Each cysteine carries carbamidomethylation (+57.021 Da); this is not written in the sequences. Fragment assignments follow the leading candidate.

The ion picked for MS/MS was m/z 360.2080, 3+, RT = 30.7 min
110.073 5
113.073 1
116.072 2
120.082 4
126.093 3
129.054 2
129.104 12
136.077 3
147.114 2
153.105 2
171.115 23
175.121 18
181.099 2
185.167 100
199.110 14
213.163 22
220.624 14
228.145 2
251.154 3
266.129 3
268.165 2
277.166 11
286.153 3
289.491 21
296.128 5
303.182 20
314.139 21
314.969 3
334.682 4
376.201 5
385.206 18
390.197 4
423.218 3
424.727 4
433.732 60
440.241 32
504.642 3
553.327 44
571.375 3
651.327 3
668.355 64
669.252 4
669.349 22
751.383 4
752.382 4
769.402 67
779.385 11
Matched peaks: 175.121 = y_1 +R, 303.182 = y_2 +Q, 440.241 = y_3 +H, 220.624 = y_3++, 553.327 = y_4 +I, 277.166 = y_4++, 668.355 = y_5 +D, 334.682 = y_5++, 769.402 = y_6 +T, 385.206 = y_6++, 433.732 = y_7++ +P, 289.491 = y_7+++, 213.163 = b_2 +VI, 286.153 = y_2-NH3, 423.218 = y_3-NH3, 651.327 = y_5-NH3, 752.382 = y_6-NH3, 376.201 = y_6-H2O++, 424.727 = y_7-H2O++, 185.167 = a_2, 171.115 = int. PT-CO, 181.099 = int. PT-H2O, 199.110 = int. PT, 251.154 = int. IH, 266.129 = int. HQ, 296.128 = int. PTD-H2O, 314.139 = int. PTD, 110.073 = immonium H
Candidate: VIPTDIHQR (prob. 99%)
Modified residues: none; Calculated mass: 1077.5931 Da; Precursor error: +8.4 ppm; Matched intensity: 87%; From protein: Fructose-1,6-bisphosphatase 1 (FBP1, P09467); Taxon: Homo sapiens; Residues whose order the peaks leave open: V1-I2

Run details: The sample originates from Homo sapiens. The peptide ions were fragmented by HCD.